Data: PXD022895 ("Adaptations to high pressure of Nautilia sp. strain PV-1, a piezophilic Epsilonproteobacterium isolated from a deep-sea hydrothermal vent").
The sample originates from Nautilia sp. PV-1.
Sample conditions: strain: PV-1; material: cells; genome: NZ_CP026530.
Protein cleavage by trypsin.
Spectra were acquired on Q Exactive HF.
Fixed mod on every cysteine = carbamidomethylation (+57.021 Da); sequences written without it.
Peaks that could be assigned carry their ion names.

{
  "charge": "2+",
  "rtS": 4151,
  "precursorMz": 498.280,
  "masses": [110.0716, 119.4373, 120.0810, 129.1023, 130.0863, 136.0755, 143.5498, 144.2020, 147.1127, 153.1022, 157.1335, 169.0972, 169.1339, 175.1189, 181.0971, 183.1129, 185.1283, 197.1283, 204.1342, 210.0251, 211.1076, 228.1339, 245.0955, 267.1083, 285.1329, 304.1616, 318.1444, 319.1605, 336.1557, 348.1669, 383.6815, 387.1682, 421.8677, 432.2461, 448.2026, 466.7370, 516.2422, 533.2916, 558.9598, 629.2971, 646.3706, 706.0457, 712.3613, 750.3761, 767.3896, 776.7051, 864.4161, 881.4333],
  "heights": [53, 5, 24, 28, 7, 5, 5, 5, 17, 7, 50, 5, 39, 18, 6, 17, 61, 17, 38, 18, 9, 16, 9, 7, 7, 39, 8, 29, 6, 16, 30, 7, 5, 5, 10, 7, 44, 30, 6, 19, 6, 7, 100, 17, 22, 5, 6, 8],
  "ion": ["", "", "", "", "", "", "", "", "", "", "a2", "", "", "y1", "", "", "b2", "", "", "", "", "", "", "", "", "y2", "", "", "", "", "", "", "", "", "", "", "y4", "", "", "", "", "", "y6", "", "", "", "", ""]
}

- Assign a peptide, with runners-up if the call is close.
  AIVPVPDER - strong

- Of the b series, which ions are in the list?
  b2.

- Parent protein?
  Ribosome-binding ATPase YchF (ychF, B9L9L4, Nautilia profundicola), residues 41 to 49.

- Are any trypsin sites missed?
  None present.

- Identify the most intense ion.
  That's y6 at m/z 712.3613, in other words the last 6 residues (PVPDER), charge 1+.